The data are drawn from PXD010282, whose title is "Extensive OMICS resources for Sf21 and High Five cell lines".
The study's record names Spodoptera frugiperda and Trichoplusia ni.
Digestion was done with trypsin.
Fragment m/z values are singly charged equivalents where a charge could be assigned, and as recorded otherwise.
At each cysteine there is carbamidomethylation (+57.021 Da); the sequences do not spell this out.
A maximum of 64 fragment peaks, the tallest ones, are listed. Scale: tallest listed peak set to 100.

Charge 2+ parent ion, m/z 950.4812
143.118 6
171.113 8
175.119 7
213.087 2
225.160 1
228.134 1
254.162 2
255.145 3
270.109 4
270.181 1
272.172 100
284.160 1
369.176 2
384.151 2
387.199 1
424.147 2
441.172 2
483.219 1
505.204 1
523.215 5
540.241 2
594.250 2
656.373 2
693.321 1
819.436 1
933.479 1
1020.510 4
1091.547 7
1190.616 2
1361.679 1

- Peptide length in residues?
  The peptide is 19 residues long.

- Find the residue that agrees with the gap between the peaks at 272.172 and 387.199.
  A residue mass of 115.027, that of aspartate (D), matches the observed gap of 115.027.

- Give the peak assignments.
  175.119  y1
272.172  y2
387.199  y3
656.373  y6
819.436  y7
933.479  y8
1020.510  y9
1091.547  y10
1190.616  y11
1361.679  y13
171.113  b2
270.181  b3
254.162  y2-H2O
255.145  y2-NH3
693.321  b8-NH3
143.118  a2
213.087  internal PD
270.109  internal GPD
369.176  internal VGPD
384.151  internal PDGN
483.219  internal PDGNV

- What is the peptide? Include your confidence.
  AVVGPDGNVASNYGVIDPR, very strong

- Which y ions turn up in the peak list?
  y1, y2, y3, y6, y7, y8, y9, y10, y11 and y13.

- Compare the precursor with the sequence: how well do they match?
  The expected m/z is 950.4816, making the error -0.4 ppm.

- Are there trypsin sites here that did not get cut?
  No site was missed.

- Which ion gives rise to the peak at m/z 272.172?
  What appears at m/z 272.172 is y2, namely the last 2 residues (PR), charge 1+.